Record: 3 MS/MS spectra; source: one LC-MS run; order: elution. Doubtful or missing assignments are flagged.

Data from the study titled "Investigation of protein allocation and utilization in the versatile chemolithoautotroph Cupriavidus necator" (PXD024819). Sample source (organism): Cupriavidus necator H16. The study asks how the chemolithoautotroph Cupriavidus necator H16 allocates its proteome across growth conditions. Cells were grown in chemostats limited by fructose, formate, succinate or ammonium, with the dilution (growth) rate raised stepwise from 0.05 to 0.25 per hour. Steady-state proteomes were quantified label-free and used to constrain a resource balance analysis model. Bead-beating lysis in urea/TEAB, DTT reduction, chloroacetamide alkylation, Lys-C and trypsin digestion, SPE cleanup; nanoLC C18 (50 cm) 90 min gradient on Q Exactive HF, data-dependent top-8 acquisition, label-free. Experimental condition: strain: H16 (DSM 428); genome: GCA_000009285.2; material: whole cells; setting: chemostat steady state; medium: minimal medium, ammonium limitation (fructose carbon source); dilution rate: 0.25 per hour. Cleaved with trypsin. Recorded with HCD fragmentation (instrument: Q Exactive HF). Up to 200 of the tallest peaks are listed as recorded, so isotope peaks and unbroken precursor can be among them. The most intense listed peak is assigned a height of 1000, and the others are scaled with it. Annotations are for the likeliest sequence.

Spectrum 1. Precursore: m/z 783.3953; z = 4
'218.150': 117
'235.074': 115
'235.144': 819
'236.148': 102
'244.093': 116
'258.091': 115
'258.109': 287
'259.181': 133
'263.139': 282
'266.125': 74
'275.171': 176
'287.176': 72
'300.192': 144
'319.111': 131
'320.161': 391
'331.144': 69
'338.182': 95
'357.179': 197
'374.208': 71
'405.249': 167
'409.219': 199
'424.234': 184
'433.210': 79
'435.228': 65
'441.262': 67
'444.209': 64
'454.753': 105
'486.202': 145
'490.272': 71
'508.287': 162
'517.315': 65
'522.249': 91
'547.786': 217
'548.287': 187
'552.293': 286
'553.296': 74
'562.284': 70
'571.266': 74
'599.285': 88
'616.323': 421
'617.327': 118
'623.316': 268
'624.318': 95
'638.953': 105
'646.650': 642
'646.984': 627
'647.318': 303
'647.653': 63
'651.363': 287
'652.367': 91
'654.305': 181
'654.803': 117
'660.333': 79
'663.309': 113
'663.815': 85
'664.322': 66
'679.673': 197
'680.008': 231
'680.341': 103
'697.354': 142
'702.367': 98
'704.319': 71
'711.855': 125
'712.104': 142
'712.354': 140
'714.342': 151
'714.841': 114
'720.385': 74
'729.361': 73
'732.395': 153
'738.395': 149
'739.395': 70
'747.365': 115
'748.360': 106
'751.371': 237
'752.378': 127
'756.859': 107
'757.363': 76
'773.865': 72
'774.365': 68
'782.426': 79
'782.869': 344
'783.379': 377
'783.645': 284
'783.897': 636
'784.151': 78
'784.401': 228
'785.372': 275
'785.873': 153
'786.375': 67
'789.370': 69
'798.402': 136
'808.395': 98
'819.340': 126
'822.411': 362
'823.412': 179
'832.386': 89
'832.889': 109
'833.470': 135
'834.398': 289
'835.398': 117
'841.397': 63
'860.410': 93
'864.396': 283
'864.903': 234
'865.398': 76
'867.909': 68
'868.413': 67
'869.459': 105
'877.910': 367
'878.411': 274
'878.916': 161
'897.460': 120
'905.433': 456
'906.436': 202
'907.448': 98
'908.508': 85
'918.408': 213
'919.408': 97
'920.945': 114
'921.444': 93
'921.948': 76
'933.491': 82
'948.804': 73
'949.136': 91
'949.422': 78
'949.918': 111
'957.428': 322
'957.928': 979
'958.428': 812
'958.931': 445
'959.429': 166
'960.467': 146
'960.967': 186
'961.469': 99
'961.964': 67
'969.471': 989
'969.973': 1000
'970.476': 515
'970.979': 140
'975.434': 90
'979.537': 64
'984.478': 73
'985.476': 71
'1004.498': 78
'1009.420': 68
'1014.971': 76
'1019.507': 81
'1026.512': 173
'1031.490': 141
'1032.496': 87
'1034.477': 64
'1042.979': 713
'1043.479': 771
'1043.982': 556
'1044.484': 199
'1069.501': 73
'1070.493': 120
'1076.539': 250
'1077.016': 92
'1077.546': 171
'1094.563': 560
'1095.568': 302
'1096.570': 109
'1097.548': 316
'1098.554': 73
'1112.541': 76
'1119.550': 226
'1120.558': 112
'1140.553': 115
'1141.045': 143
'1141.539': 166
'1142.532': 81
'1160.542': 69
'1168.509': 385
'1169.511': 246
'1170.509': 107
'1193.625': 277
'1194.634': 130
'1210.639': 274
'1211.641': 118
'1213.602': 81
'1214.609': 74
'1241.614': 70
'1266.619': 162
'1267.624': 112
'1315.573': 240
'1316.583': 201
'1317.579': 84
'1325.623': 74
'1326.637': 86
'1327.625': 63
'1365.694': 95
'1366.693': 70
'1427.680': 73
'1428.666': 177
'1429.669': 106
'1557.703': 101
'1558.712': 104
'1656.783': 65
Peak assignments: 275.171 y3 +AGK, 562.284 y6 +SAE, 338.182 y7^2 +L, 732.395 y8 +G, 869.459 y9 +H, 435.228 y9^2, 984.478 y10 +D, 1112.541 y11 +Q, 1326.637 y13 +DV, 1427.680 y14 +T, 714.342 y14^2, 522.249 y15^3 +H, 864.396 y16^2 +Y, 920.945 y17^2 +L, 969.471 y18^2 +P, 646.650 y18^3, 679.673 y19^3 +V, 1140.553 y22^2 +GAD, 798.402 y23^3 +L, 948.804 y27^3, 711.855 y27^4, 287.176 b2 +(+26)-IF, 424.234 b3 +H, 552.293 b4 +Q, 651.363 b5 +V, 738.395 b6 +S, 908.508 b8 +LG, 454.753 b8^2, 979.537 b9 +A, 490.272 b9^2, 1094.563 b10 +D, 547.786 b10^2, 1193.625 b11 +V, 773.865 y15-18^2, 960.467 y18-18^2, 720.385 b6-18, 833.470 b7-18, 259.181 a2, 244.093 int GAD, 258.109 int EAG, 300.192 int VSL, 357.179 int LGAD, 374.208 int PLY, 444.209 int TDVQ, 548.287 b10^2+i, 553.296 b4+i, 646.984 y18^3+i, 647.318 y18^3+2i, 647.653 y18^3+3i, 652.367 b5+i, 680.008 y19^3+i, 680.341 y19^3+2i, 712.104 y27^4+i, 712.354 y27^4+2i, 714.841 y14^2+i, 739.395 b6+i, 774.365 y15-18^2+i, 864.903 y16^2+i, 865.398 y16^2+2i, 921.444 y17^2+i, 921.948 y17^2+2i, 949.136 y27^3+i, 960.967 y18-18^2+i, 961.469 y18-18^2+2i, 961.964 y18-18^2+3i, 969.973 y18^2+i, 970.476 y18^2+2i, 970.979 y18^2+3i, 985.476 y10+i, 1095.568 b10+i, 1096.570 b10+2i, 1141.045 y22^2+i, 1141.539 y22^2+2i, 1194.634 b11+i
Best hit: (+26)-IFHQVSLGADVPLYHTDVQDHGLSAEAGK 50%

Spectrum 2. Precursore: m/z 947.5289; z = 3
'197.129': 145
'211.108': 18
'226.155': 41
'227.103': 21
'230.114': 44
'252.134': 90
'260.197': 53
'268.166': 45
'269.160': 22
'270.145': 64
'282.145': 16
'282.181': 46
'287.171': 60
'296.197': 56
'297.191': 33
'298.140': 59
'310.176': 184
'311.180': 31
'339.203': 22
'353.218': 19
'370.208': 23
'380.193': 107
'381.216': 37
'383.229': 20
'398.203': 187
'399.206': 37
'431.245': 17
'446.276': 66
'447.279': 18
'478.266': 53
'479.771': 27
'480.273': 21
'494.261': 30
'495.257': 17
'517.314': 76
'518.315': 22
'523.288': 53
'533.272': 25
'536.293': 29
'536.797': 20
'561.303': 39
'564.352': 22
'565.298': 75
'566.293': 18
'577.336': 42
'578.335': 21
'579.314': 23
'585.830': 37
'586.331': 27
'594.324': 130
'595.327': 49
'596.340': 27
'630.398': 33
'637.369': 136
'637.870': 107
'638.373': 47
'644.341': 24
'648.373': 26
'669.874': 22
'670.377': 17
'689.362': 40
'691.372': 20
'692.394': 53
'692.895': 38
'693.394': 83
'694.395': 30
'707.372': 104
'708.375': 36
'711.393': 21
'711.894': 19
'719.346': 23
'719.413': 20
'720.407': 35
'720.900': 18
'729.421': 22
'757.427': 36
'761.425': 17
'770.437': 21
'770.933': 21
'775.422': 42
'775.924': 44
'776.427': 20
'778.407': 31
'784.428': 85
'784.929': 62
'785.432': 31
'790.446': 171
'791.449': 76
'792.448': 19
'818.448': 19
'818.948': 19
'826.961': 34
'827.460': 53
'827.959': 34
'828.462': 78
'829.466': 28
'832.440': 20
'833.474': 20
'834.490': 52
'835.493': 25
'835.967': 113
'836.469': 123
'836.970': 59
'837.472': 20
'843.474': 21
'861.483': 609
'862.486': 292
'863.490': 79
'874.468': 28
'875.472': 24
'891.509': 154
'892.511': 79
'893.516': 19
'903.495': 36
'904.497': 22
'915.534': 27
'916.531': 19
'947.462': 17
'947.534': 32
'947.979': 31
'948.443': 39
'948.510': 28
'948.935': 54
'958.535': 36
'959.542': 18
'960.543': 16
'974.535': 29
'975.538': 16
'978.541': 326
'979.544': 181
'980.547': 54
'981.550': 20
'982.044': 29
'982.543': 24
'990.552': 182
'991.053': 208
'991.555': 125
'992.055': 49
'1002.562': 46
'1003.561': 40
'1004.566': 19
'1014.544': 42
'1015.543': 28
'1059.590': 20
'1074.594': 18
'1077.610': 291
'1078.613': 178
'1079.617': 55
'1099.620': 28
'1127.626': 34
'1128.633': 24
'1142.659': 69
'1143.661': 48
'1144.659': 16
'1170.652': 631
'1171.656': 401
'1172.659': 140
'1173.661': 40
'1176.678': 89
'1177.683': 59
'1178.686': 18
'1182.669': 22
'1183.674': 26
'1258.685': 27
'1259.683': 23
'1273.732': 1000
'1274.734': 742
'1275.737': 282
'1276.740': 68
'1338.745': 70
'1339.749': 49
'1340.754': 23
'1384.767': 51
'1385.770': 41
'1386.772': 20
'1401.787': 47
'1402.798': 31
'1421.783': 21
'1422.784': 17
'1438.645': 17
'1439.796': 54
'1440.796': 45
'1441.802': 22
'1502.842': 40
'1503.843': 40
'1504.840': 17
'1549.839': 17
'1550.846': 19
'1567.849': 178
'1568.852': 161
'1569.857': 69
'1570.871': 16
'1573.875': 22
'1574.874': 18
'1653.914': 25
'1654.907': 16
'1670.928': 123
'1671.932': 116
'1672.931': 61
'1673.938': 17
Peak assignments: 260.197 y2 +LK, 446.276 y3 +W, 517.314 y4 +A, 630.398 y5 +I, 834.490 y7 +GF, 891.509 y8 +G, 978.541 y9 +S, 1077.610 y10 +V, 1176.678 y11 +V, 1273.732 y12 +P, 637.369 y12^2, 1401.787 y13 +Q, 1502.842 y14 +T, 1573.875 y15 +A, 1670.928 y16 +P, 835.967 y16^2, 990.552 y19^2 +PP(ox)V, 297.191 b3 +APK, 523.288 b5 +PE, 594.324 b6 +A, 691.372 b7 +P, 790.446 b8 +V, 861.483 b9 +A, 431.245 b9^2, 958.535 b10 +P, 479.771 b10^2, 536.293 b11^2 +P(ox), 1170.652 b12 +V, 585.830 b12^2, 1338.745 b14 +PA, 669.874 b14^2, 1439.796 b15 +T, 1567.849 b16 +Q, 784.428 b16^2, 1059.590 y10-18, 1384.767 y13-17, 692.394 y13-18^2, 1653.914 y16-17, 826.961 y16-18^2, 827.460 y16-17^2, 982.044 y19-17^2, 843.474 b9-18, 1421.783 b15-18, 711.393 b15-18^2, 1549.839 b16-18, 775.422 b16-18^2, 1142.659 a12, 947.534 precursor^3, 197.129 int PV, 211.108 int PP(ox), 226.155 int PK, 227.103 int PE, 230.114 int TQ, 252.134 int PAT-18, 268.166 int APV, 270.145 int PAT, 282.145 int APP(ox), 296.197 int PVV, 298.140 int PEA, 310.176 int PP(ox)V, 339.203 int APVA, 381.216 int VAPP(ox), 383.229 int PVVS, 398.203 int PATQ, 478.266 int PVAPP(ox), 494.261 int PEAPV, 495.257 int PATQP, 565.298 int PEAPVA, 577.336 int PVAPP(ox)V, 579.314 int PP(ox)VPAT, 311.180 int PP(ox)V+i, 399.206 int PATQ+i, 447.279 y3+i, 480.273 b10^2+i, 518.315 y4+i, 536.797 b11^2+i, 578.335 int PVAPP(ox)V+i, 586.331 b12^2+i, 595.327 b6+i, 637.870 y12^2+i, 638.373 y12^2+2i, 670.377 b14^2+i, 692.895 y13-18^2+i, 711.894 b15-18^2+i, 775.924 b16-18^2+i, 776.427 b16-18^2+2i, 784.929 b16^2+i, 785.432 b16^2+2i, 791.449 b8+i, 792.448 b8+2i, 827.959 y16-17^2+i, 835.493 y7+i, 836.469 y16^2+i, 836.970 y16^2+2i, 837.472 y16^2+3i, 862.486 b9+i, 863.490 b9+2i, 892.511 y8+i, 893.516 y8+2i, 959.542 b10+i, 960.543 b10+2i, 979.544 y9+i, 980.547 y9+2i, 981.550 y9+3i, 982.543 y19-17^2+i, 991.053 y19^2+i, 991.555 y19^2+2i, 992.055 y19^2+3i, 1078.613 y10+i, 1079.617 y10+2i, 1143.661 a12+i, 1144.659 a12+2i, 1171.656 b12+i, 1172.659 b12+2i, 1173.661 b12+3i, 1177.683 y11+i, 1178.686 y11+2i, 1274.734 y12+i, 1275.737 y12+2i, 1276.740 y12+3i, 1339.749 b14+i, 1340.754 b14+2i, 1385.770 y13-17+i, 1386.772 y13-17+2i, 1402.798 y13+i, 1422.784 b15-18+i, 1440.796 b15+i, 1441.802 b15+2i, 1503.843 y14+i, 1504.840 y14+2i, 1550.846 b16-18+i, 1568.852 b16+i, 1569.857 b16+2i, 1570.871 b16+3i, 1574.874 y15+i, 1654.907 y16-17+i, 1671.932 y16+i, 1672.931 y16+2i, 1673.938 y16+3i
Best hit: APKPEAPVAPP(ox)VPATQPVVSGGFIAWLK 80%; or APKPEAPVAP(ox)PVPATQPVVSGGFIAWLK 5%

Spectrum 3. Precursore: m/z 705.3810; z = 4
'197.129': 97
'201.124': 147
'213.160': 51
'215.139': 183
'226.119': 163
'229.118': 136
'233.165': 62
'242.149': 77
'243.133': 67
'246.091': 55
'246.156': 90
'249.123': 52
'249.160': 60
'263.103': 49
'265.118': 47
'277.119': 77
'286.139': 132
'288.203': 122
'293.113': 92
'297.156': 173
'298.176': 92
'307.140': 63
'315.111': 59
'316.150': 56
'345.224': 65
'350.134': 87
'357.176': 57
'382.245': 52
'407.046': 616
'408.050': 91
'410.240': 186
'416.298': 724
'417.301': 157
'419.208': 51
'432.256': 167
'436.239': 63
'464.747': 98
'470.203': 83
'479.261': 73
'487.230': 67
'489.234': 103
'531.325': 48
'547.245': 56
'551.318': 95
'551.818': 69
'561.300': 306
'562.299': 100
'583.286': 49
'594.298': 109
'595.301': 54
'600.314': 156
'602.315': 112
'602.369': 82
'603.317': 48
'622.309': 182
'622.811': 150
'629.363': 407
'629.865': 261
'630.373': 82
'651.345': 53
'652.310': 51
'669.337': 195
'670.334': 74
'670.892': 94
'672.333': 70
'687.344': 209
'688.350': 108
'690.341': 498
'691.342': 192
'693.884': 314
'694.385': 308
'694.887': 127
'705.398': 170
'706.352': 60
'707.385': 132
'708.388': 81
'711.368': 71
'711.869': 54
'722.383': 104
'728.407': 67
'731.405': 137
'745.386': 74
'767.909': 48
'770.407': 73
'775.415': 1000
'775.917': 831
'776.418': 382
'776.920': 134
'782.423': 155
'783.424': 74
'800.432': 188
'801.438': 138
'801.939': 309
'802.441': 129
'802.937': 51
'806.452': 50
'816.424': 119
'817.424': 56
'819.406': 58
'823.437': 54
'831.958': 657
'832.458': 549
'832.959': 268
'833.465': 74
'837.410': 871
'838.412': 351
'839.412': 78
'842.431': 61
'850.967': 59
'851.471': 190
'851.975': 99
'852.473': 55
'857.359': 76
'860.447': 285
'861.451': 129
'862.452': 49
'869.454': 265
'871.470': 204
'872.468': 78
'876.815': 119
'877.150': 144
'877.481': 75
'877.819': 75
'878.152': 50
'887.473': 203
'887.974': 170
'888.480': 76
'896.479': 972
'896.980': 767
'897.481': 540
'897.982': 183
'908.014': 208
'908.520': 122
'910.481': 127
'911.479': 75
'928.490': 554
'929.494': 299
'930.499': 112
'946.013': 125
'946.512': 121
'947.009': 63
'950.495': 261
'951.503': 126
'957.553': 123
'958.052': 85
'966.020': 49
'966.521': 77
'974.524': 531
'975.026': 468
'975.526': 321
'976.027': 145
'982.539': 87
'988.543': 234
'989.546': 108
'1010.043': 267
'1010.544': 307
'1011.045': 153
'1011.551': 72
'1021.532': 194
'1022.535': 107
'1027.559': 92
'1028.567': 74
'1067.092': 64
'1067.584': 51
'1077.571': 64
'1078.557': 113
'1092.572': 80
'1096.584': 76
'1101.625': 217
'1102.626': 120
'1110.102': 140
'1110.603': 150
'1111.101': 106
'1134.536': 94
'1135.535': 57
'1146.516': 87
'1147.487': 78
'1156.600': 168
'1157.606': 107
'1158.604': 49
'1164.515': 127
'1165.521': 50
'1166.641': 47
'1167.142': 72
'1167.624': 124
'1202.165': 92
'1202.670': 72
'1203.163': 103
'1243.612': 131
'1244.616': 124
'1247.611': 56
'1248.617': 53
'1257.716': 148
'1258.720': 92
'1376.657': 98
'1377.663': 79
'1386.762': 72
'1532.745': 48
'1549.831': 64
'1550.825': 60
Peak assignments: 416.298 y3 +IRK, 531.325 y4 +D, 602.369 y5 +A, 731.405 y6 +E, 860.447 y7 +E, 988.543 y8 +K, 1101.625 y9 +L, 551.318 y9^2, 1257.716 y11 +GV, 629.363 y11^2, 1386.762 y12 +E, 693.884 y12^2, 1549.831 y13 +Y, 775.415 y13^2, 831.958 y14^2 +I, 896.479 y15^2 +E, 946.013 y16^2 +V, 974.524 y17^2 +G, 1010.043 y18^2 +A, 1110.102 y20^2 +SL, 1166.641 y21^2 +L, 1202.165 y22^2 +A, 876.815 y24^3 +PQ, 487.230 b4, 600.314 b5 +L, 687.344 b6 +S, 800.432 b7 +L, 871.470 b8 +A, 928.490 b9 +G, 1027.559 b10 +V, 1156.600 b11 +E, 842.431 y7-18, 823.437 y14-17^2, 887.473 y15-18^2, 470.203 b4-17, 583.286 b5-17, 669.337 b6-18, 782.423 b7-18, 910.481 b9-18, 201.124 int LS, 213.160 int VL, 215.139 int EI-28, 226.119 int PQ, 229.118 int VE, 242.149 int LAG, 243.133 int EI, 265.118 int YE-28, 286.139 int GVE, 293.113 int YE, 297.156 int PQA, 350.134 int YEG, 357.176 int AGVE, 410.240 int PQAL, 417.301 y3+i, 551.818 y9^2+i, 629.865 y11^2+i, 688.350 b6+i, 694.385 y12^2+i, 694.887 y12^2+2i, 775.917 y13^2+i, 776.418 y13^2+2i, 776.920 y13^2+3i, 783.424 b7-18+i, 801.438 b7+i, 802.441 b7+2i, 832.458 y14^2+i, 832.959 y14^2+2i, 833.465 y14^2+3i, 861.451 y7+i, 862.452 y7+2i, 872.468 b8+i, 877.150 y24^3+i, 877.481 y24^3+2i, 877.819 y24^3+3i, 887.974 y15-18^2+i, 888.480 y15-18^2+2i, 896.980 y15^2+i, 897.481 y15^2+2i, 897.982 y15^2+3i, 911.479 b9-18+i, 929.494 b9+i, 930.499 b9+2i, 946.512 y16^2+i, 947.009 y16^2+2i, 975.026 y17^2+i, 975.526 y17^2+2i, 976.027 y17^2+3i, 989.546 y8+i, 1010.544 y18^2+i, 1011.045 y18^2+2i, 1011.551 y18^2+3i, 1028.567 b10+i, 1102.626 y9+i, 1110.603 y20^2+i, 1111.101 y20^2+2i, 1157.606 b11+i, 1158.604 b11+2i, 1167.142 y21^2+i, 1202.670 y22^2+i, 1203.163 y22^2+2i, 1258.720 y11+i, 1550.825 y13+i
Best hit: W(kyn)PQALSLAGVEIYEGVLKEEADIRK 85%
Error: +1.3 ppm
Matched intensity: 64%
Backbone bonds with an ion: 20 of 24
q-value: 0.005
Residues the ladder does not order: P2-Q3, G15-V16, I23-K25